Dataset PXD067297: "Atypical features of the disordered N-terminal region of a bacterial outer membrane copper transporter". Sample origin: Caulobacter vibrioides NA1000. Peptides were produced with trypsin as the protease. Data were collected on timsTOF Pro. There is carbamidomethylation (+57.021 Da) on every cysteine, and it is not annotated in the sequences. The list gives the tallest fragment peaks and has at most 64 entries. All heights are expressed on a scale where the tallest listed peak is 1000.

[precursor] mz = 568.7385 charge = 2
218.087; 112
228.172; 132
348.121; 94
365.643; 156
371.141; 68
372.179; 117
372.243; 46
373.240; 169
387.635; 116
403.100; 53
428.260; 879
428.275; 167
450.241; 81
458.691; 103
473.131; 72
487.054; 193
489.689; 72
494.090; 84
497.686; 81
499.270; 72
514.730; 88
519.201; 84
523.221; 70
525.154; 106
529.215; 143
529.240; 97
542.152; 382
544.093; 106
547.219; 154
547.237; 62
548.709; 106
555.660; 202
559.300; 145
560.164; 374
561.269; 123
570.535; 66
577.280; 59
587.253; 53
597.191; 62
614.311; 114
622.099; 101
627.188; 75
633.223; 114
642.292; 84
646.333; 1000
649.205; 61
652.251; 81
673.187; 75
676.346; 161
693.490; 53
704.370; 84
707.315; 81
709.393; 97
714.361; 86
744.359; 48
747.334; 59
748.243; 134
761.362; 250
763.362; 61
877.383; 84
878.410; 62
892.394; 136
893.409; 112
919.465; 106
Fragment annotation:
- y4+, 428.260
- y5+ +M, 559.300
- y6+ +S, 646.333
- y7+ +D, 761.362
- y8+ +M, 892.394
- y7-H2O++, 372.179
- b4-H2O+, 473.131
- b5-H2O+, 560.164
- a3+, 348.121
Interpretation: EDMDSMGPVR
Estimated confidence: confident
Modifications: none
Monoisotopic mass: 1135.4638 Da
Mass error: -1.2 ppm
Intensity explained: 35%
Bonds covered: 5 of 9
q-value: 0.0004
From protein: Flagellar motor switch protein FliG (fliG, Q04955)
Neutral mass: 1135.462 Da
Order taken from the database: E1-D2, G7-R10